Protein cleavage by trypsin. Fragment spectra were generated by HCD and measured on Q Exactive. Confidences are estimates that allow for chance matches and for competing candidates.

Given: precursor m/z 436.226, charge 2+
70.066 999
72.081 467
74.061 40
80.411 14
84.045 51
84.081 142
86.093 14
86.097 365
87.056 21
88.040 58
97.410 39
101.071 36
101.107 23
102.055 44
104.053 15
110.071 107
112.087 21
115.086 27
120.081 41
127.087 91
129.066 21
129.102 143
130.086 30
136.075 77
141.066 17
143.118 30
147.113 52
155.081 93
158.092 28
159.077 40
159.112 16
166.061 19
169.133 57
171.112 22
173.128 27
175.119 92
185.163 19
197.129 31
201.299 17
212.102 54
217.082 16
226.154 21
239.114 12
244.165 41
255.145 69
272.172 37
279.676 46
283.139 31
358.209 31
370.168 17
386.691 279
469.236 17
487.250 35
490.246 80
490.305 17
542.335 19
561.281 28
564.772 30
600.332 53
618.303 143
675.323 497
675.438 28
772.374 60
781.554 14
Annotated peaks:
mz,ion
70.066,imm(P)
72.081,imm(V)
101.071,int GA-CO
104.053,imm(M)
112.087,imm(R-NH3)
127.087,int PG-CO
129.066,int GA
141.066,int AS-H2O
155.081,int PG
158.092,y1-NH3
159.077,int AS
169.133,a2
175.119,y1
197.129,b2
212.102,int PGG
226.154,a3
255.145,y2-NH3
272.172,y2
283.139,int PGGA
386.691,y8++
469.236,b6
490.246,y4
561.281,y5
618.303,y6
675.323,y7
772.374,y8
Possible peptides:
* VPGGASMPR (0.99)
Theoretical neutral mass: 870.4382 Da
Matched intensity: 65%
Bond coverage: 8 of 8
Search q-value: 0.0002
Order taken from the database: none